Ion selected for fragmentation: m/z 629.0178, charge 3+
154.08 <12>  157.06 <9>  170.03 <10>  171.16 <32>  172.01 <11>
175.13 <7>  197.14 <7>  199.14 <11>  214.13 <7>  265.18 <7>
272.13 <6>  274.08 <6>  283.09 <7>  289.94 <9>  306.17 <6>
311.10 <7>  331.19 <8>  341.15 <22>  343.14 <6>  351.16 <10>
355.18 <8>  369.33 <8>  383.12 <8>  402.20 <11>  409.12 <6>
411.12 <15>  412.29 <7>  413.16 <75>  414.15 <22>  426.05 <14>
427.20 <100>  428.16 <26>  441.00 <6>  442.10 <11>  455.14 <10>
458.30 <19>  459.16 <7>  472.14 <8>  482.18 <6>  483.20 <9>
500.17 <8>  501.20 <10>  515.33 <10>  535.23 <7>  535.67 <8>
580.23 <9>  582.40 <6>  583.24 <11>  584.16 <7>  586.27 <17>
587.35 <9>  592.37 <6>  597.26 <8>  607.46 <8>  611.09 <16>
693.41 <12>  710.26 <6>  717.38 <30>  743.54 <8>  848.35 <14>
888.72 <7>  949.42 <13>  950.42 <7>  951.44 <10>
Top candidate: QLSGNPLLLTMMAILNR
P(correct): 99%
Elemental formula: C82H145N23O23S2
Calculated mass: 1884.0325 Da
Explained intensity: 24%
Cleavages seen: 10 of 16
Matched peaks: 157.06 y1-H2O, 175.13 y1, 214.13 a2, 272.13 y2-NH3, 311.10 b3-H2O, 402.20 y3, 482.18 b5-H2O, 483.20 b5-NH3, 500.17 b5, 515.33 y4, 580.23 b6-NH3, 586.27 y5, 597.26 b6, 693.41 y12++, 710.26 b7, 717.38 y6, 848.35 y7, 949.42 y8, 950.42 y8 13C

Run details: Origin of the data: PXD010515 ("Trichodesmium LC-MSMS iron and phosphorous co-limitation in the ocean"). The sample was prepared from Trichodesmium erythraeum IMS101. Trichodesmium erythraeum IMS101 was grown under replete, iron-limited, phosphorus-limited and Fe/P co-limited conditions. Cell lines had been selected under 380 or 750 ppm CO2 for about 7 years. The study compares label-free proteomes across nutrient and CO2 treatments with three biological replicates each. Recorded for this sample: strain: IMS101. Digest: trypsin. Instrument for these spectra: Orbitrap Fusion. Fragment m/z values are accurate only to about 0.5.